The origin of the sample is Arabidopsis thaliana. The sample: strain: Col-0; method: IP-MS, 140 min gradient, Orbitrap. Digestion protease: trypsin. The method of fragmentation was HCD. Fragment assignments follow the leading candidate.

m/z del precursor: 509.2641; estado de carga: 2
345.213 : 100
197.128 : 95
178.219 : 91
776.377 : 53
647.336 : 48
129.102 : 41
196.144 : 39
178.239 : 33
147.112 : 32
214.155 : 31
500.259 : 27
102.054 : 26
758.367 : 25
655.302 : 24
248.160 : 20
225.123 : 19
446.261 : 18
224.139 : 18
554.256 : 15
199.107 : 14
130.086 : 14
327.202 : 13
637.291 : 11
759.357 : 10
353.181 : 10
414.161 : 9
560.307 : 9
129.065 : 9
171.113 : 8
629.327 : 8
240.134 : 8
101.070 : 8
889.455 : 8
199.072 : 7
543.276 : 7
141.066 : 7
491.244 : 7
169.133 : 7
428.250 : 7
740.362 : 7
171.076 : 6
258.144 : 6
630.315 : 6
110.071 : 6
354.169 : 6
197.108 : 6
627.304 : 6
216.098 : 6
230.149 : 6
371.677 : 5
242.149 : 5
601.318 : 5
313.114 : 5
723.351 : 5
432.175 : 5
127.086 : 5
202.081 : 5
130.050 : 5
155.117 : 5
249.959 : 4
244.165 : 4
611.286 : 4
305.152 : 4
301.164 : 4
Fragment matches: [(147.112, "y1 +K"), (248.160, "y2 +T"), (345.213, "y3 +P"), (446.261, "y4 +T"), (560.307, "y5 +N"), (647.336, "y6 +S"), (776.377, "y7 +E"), (889.455, "y8 +L"), (242.149, "b2 +QL"), (129.102, "y1-H2O"), (130.086, "y1-NH3"), (230.149, "y2-H2O"), (327.202, "y3-H2O"), (428.250, "y4-H2O"), (543.276, "y5-NH3"), (629.327, "y6-H2O"), (630.315, "y6-NH3"), (758.367, "y7-H2O"), (759.357, "y7-NH3"), (224.139, "b2-H2O"), (225.123, "b2-NH3"), (353.181, "b3-H2O"), (354.169, "b3-NH3"), (554.256, "b5-H2O"), (655.302, "b6-H2O"), (101.070, "a1"), (214.155, "a2"), (500.259, "p-H2O²⁺"), (171.113, "int. TP-CO"), (199.107, "int. TP"), (202.081, "int. SN"), (216.098, "int. NT"), (432.175, "int. ESNT"), (102.054, "imm. E")]
Candidate: QLESNTPTK [0.99]
Precursor mass error: -0.2 ppm | Explained intensity: 61% | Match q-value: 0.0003